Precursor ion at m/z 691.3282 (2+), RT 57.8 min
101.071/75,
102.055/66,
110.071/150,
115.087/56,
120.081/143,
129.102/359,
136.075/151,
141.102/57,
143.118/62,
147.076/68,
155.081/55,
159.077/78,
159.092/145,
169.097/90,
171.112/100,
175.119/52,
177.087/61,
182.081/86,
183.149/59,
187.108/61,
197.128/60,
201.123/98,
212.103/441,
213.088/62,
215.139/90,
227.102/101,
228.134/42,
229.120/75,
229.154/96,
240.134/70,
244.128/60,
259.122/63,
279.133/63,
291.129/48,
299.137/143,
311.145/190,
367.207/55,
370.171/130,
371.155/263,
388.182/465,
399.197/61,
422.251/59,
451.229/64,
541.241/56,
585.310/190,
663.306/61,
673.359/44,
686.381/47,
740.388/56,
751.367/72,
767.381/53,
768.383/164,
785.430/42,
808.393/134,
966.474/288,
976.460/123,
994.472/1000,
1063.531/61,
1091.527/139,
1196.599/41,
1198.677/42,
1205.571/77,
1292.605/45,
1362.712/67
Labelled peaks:
177.087: y2
291.129: y3
388.182: y4
422.251: b4
751.367: b7
808.393: b8
994.472: b9
1091.527: b10
1205.571: b11
1292.605: b12
159.077: y2-H2O
370.171: y4-H2O
371.155: y4-NH3
169.097: b2-NH3
976.460: b9-H2O
966.474: a9
1063.531: a10
212.103: int PN
299.137: int PNS
102.055: immonium E
110.071: immonium H
159.092: immonium W
Peptide call: KGVHAEEGWPNSA
Estimated probability: 99%
Mods: none; Molecular formula: C60H88N18O20; Calculated monoisotopic mass: 1380.6422 Da; Share of listed intensity explained: 54%; Bond coverage: 7 of 12; Protein: Carbonyl reductase [NADPH] 1 (Cbr1, P48758); Species: Mus musculus; Observed mass: 1380.642 Da; Order not shown by the fragments: K1-H4, A5-E7

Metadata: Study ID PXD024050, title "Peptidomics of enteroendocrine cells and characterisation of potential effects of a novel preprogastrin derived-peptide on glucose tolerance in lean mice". Origin (species): Mus musculus. Protease digestion: not performed. Instrument for these spectra: Q Exactive.